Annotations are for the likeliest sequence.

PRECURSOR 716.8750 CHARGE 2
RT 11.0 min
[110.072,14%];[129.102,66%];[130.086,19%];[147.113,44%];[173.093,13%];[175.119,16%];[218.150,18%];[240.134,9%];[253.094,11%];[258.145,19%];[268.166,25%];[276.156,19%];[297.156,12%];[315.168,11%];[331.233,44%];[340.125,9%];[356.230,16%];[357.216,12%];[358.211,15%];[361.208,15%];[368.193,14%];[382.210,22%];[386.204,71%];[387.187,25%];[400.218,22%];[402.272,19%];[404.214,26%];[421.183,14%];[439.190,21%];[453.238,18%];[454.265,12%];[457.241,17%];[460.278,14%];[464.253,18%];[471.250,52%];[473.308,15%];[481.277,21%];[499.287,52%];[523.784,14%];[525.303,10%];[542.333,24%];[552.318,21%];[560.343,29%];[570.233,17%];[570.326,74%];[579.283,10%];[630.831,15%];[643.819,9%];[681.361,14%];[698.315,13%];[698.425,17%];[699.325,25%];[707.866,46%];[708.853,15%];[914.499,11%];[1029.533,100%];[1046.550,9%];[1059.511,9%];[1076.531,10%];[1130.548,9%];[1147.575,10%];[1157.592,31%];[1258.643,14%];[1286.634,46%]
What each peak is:
  129.102 y_1-H2O+
  130.086 y_1-NH3+
  147.113 y_1+
  173.093 b_2+
  258.145 y_2-H2O+
  268.166 b_3-H2O+
  276.156 y_2+
  357.216 b_4+
  386.204 y_3-H2O+
  387.187 y_3-NH3+
  404.214 y_3+
  630.831 y_11++
  643.819 b_12++
  681.361 y_12++
  707.866 precursor-H2O++
  914.499 b_9+
  1029.533 b_10+
  1059.511 y_9-NH3+
  1076.531 y_9+
  1130.548 y_10-NH3+
  1147.575 y_10+
  1157.592 b_11+
  1258.643 a_12+
  1286.634 b_12+
Suggested sequence: ATLALRNSSDQEK (99%)
Modifications: none
Chemical formula: C58H101N19O23
Mass error: +2.6 ppm
Explained intensity: 45%
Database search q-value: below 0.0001
Species: Akkermansia muciniphila
Measured neutral mass: 1431.735 Da
Order not shown by the fragments: L5-S9

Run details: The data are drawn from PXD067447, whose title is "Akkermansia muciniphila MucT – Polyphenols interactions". Derived from Akkermansia muciniphila ATCC BAA-835. Sample conditions: strain: MucT (ATCC BAA-835); material: cells; medium: basal medium; treatment: vehicle control; time: 21 h. Protease for the digest: trypsin. The instrument in this experiment was Orbitrap Exploris 480; ions were fragmented by HCD.